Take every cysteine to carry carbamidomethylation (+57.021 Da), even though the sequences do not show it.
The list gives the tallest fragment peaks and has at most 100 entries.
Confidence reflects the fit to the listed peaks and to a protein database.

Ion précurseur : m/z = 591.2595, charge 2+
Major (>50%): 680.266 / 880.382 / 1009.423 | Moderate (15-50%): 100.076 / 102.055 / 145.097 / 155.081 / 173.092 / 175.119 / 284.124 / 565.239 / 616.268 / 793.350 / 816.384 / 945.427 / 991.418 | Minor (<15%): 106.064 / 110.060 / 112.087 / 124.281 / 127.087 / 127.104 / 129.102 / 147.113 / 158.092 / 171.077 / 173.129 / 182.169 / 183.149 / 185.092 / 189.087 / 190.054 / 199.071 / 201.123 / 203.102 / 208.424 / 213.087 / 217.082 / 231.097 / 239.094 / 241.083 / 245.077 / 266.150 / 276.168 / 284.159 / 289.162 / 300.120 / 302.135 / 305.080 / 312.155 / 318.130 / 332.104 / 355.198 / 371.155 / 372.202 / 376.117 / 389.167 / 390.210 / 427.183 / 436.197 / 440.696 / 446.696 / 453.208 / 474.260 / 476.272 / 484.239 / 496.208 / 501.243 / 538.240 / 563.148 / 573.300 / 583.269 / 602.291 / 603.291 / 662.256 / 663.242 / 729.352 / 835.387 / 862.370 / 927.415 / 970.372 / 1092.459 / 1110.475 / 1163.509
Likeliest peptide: ATESLDEM[Oxidation]NR
Probability correct: 99%
Error: +1.2 ppm
Backbone bonds with an ion: 9 of 9
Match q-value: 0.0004
Observed mass: 1180.504 Da
Fragment ions:
y1: 175.119
y2: 289.162
y3: 436.197
y4: 565.239
y5: 680.266
y6: 793.350
y7: 880.382
y7^2+: 440.696
y8: 1009.423
y9: 1110.475
b2: 173.092
b3: 302.135
b4: 389.167
y1-17: 158.092
y4-64: 501.243
y5-64: 616.268
y5-18: 662.256
y5-17: 663.242
y6-64: 729.352
y7-64: 816.384
y7-18: 862.370
y8-64: 945.427
y8-18: 991.418
y8-18^2+: 496.208
y9-18: 1092.459
b2-18: 155.081
b3-18: 284.124
b4-18: 371.155
b5-18: 484.239
a2: 145.097
SL-28 internal: 173.129
ES-28 internal: 189.087
ES-18 internal: 199.071
SL internal: 201.123
TE-28 internal: 203.102
TE-18 internal: 213.087
ES internal: 217.082
TE internal: 231.097
DE internal: 245.077
TES-18 internal: 300.120
TES internal: 318.130
immonium E: 102.055
immonium R-17: 112.087

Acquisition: The biological material was derived from Nicotiana benthamiana. The sample: material: leaf nuclear fractions and isolated Cajal bodies; extract: fluorescence-activated sorted nuclei and particles, crosslink reversed; method: label-free, Orbitrap Exploris 480, top20 HCD; pooled peak list. Proteins were cut into peptides with trypsin. The peak lists were processed by MaxQuant, which moves fragments of known charge to their 1+ m/z.